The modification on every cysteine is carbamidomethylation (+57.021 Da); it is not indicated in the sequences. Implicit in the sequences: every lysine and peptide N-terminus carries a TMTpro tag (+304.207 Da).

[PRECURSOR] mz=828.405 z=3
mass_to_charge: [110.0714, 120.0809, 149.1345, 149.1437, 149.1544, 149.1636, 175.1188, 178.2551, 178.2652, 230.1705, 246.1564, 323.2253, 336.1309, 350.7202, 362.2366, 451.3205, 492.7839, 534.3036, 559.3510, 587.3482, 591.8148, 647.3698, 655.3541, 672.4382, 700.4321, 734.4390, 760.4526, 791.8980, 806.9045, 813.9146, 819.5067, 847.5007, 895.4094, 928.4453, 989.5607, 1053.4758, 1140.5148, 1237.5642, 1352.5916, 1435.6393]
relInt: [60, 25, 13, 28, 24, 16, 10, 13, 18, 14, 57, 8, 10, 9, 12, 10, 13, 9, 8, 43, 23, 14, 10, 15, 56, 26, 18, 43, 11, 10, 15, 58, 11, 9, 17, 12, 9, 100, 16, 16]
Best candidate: GPQLFHM(+15.99)DPSGTFVQCDAR
Match confidence: high
Calculated mass: 2482.1694 Da
Share of listed intensity explained: 58%
Backbone bonds with an ion: 12 of 18
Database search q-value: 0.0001
From protein: Proteasome subunit alpha type-5 (Psma5, Q9Z2U1)
What each peak is: imm. H (110.0714), imm. F (120.0809), y1 (175.1188), y2 (246.1564), b1 (362.2366), b6²⁺ (492.7839), a3 (559.3510), b3 (587.3482), a4 (672.4382), b4 (700.4321), a5 (819.5067), b5 (847.5007), y7 (895.4094), y9 (1053.4758), y10 (1140.5148), y11 (1237.5642), y12 (1352.5916)

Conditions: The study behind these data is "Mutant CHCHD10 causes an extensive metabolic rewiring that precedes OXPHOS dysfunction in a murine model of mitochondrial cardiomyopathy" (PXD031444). Sample organism: Mus musculus. Sample details: material: heart. The sample was digested using trypsin. Setup: Orbitrap Fusion Lumos, HCD.